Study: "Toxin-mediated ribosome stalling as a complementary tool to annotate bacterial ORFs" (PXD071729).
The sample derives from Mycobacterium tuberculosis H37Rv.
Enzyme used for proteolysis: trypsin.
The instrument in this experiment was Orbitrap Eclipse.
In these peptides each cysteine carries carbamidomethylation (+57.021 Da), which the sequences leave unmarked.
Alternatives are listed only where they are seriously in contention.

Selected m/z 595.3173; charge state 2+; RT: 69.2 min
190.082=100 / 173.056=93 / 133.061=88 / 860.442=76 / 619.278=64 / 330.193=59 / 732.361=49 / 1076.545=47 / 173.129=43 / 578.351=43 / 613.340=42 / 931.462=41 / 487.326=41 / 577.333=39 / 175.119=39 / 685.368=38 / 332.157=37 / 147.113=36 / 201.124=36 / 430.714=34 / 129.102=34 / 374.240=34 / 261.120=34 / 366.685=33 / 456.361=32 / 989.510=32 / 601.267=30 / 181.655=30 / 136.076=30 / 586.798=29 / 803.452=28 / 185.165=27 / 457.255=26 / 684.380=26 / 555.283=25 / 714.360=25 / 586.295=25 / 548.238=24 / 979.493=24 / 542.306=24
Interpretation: LSENCVLNLK [secure]
Modifications: only the fixed ones
Formula: C50H88N14O17S
Calculated mass: 1188.6173 Da
Intensity explained: 21%
Cleavages seen: 5 of 9
Protein: Possible arylsulfatase AtsD (Aryl-sulfate sulphohydrolase) (Arylsulphatase) (atsD, I6XVW9)
Residues: 610-619
Neutral mass: 1188.620 Da
Order not fixed by the main ion series: E3-V6, N8-L9
Explained peaks: 147.11: y1; 374.24: y3; 487.33: y4; 989.51: y8; 1076.55: y9; 201.12: b2; 129.10: y1-H2O; 173.13: a2; 586.80: precursor-NH3++